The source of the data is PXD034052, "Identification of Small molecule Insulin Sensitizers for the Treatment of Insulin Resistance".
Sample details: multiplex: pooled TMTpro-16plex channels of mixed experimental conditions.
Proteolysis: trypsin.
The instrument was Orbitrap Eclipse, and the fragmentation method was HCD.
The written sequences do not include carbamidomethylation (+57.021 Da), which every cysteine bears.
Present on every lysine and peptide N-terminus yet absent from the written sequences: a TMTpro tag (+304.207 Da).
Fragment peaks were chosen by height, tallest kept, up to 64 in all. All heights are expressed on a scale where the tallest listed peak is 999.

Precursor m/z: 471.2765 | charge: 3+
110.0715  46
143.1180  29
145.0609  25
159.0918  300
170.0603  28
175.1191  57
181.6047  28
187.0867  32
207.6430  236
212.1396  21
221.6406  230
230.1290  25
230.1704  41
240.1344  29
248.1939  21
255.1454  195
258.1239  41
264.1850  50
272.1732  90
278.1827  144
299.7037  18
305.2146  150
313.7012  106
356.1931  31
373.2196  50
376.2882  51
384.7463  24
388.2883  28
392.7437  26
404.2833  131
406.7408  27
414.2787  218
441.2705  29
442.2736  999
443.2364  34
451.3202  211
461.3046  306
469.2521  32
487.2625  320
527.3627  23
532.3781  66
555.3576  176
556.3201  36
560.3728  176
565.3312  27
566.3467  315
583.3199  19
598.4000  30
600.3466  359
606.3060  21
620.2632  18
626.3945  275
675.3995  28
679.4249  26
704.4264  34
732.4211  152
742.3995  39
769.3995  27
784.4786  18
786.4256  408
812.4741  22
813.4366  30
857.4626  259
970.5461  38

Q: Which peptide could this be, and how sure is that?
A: HLAWINTPR, probability 0.99

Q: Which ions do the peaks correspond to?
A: immonium H at 110.0715; immonium W at 159.0918; y1 at 175.1191; b1^2 at 221.6406; AW-CO internal at 230.1290; y2-NH3 at 255.1454; AW internal at 258.1239; y2 at 272.1732; b2^2 at 278.1827; intact tag at 305.2146; b3^2 at 313.7012; y3-NH3 at 356.1931; y3 at 373.2196; b4^2 at 406.7408; a1 at 414.2787; b1 at 442.2736; y4-H2O at 469.2521; y4 at 487.2625; a2 at 527.3627; b2 at 555.3576; y5-NH3 at 583.3199; a3 at 598.4000; y5 at 600.3466; b3 at 626.3945; y6-NH3 at 769.3995; a4 at 784.4786; y6 at 786.4256; b4 at 812.4741; y7 at 857.4626; y8 at 970.5461

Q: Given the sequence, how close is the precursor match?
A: The theoretical m/z is 471.2758, which gives an error of +1.4 ppm.

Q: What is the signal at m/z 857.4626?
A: The annotation at m/z 857.4626 is y7, which stands for the last 7 residues (AWINTPR), charge 1+.